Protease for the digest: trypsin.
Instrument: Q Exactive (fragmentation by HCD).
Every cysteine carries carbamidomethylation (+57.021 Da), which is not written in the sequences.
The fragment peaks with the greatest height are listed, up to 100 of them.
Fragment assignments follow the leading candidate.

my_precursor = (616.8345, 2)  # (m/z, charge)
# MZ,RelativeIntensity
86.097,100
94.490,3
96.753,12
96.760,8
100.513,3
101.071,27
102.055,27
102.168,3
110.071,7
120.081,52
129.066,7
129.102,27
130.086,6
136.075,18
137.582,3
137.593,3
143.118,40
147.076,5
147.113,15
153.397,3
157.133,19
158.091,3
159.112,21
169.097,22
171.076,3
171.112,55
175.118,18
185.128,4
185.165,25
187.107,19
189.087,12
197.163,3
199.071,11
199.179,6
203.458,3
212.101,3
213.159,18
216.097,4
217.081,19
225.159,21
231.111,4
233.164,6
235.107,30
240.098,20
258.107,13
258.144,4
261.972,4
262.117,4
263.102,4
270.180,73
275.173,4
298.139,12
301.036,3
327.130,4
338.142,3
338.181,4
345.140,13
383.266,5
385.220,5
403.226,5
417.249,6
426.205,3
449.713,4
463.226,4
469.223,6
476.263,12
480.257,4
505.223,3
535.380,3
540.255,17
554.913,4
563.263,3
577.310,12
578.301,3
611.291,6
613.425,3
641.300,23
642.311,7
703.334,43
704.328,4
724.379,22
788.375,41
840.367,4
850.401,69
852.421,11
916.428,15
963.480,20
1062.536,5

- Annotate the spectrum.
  {"147.113": "y1 +K", "275.173": "y2 +Q", "403.226": "y3 +Q", "703.334": "y6 +GNE", "850.401": "y7 +F", "963.480": "y8 +L", "171.112": "b2 +GI", "270.180": "b3 +V", "383.266": "b4 +L", "129.102": "y1-H2O", "130.086": "y1-NH3", "258.144": "y2-NH3", "385.220": "y3-H2O", "143.118": "a2", "417.249": "int(VLFG)", "86.097": "immonium L/I", "101.071": "immonium Q", "102.055": "immonium E", "120.081": "immonium F"}

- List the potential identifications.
  GIVLFGNEQQK
Chance of being right: 99%
Likely co-fragmented peptide: VSEQFTAM[Oxidation]FR (2+), giving y1 175.118, b2 187.107, y3 469.223, y4 540.255, y6 788.375, y7 916.428